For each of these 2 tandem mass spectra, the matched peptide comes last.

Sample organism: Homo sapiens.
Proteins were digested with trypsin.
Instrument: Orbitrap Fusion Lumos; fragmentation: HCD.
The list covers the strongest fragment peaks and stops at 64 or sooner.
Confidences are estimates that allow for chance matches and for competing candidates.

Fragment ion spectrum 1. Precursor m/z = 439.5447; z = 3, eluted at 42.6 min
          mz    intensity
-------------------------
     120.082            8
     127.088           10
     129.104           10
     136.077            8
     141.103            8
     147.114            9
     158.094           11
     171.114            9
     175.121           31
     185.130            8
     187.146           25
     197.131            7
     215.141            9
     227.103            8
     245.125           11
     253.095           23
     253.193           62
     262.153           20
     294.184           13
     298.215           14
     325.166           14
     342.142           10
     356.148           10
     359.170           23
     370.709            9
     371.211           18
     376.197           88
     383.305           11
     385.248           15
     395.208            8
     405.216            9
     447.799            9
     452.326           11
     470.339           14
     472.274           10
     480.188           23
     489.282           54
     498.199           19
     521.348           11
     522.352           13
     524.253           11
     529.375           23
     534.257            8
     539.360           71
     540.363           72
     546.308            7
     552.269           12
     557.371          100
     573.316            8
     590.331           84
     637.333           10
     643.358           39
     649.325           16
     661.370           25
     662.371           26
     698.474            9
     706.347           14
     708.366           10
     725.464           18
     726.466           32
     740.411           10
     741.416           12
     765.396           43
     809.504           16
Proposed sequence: DHSGTLGPEEFK, probability 90%
Modified residues: none
Theoretical neutral mass: 1315.6044 Da
Share of listed intensity explained: 14%
Protein match: Alpha-actinin-1 (ACTN1, P12814)
Observed mass: 1315.612 Da
Matched peaks:
immonium F: 120.082
y1-H2O: 129.104
y1: 147.114
b2: 253.095
y2: 294.184
y5++: 325.166
y3-H2O: 405.216
b5-H2O: 480.188
b5: 498.199
y10-NH3++: 524.253
y4-H2O: 534.257
y4: 552.269
y5: 649.325
y6: 706.347

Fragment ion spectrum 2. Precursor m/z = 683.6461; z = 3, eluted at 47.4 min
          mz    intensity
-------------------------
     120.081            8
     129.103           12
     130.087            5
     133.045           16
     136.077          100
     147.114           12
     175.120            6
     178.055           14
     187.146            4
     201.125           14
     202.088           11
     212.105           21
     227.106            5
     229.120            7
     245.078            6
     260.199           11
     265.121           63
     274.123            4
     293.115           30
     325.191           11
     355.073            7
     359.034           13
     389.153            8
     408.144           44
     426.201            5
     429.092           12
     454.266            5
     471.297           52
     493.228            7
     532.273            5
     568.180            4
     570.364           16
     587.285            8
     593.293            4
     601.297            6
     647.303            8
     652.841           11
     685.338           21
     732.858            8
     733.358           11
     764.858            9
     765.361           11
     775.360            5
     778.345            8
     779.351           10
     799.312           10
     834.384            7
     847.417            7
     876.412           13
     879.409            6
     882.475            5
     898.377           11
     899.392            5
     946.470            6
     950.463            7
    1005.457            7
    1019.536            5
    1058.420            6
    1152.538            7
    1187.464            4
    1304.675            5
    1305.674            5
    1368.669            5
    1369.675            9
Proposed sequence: YEDIC(cam)PSTHNM(ox)DVPNIK, probability 99%
Modified residues: carbamidomethylation on C5 and oxidation on M11
Theoretical neutral mass: 2047.8979 Da
Share of listed intensity explained: 65%
Observed mass: 2047.916 Da
Matched peaks:
y1-H2O: 129.103
y1-NH3: 130.087
immonium C(cam): 133.045
immonium Y: 136.077
y1: 147.114
internal DI-CO: 201.125
internal PN: 212.105
internal DI: 229.120
internal ED: 245.078
y2: 260.199
a2: 265.121
internal IC(cam): 274.123
b2: 293.115
internal PNI: 325.191
internal DIC(cam): 389.153
b3: 408.144
internal DVPN: 426.201
y4-NH3: 454.266
y4: 471.297
y5: 570.364
y13-CH4SO++: 732.858
y13-CH4SO++ iso1: 733.358
y13++: 764.858
y13++ iso1: 765.361
y8-CH4SO: 882.475
y8: 946.470
y9-CH4SO: 1019.536
y12-CH4SO: 1304.675
y12-CH4SO iso1: 1305.674
y12: 1368.669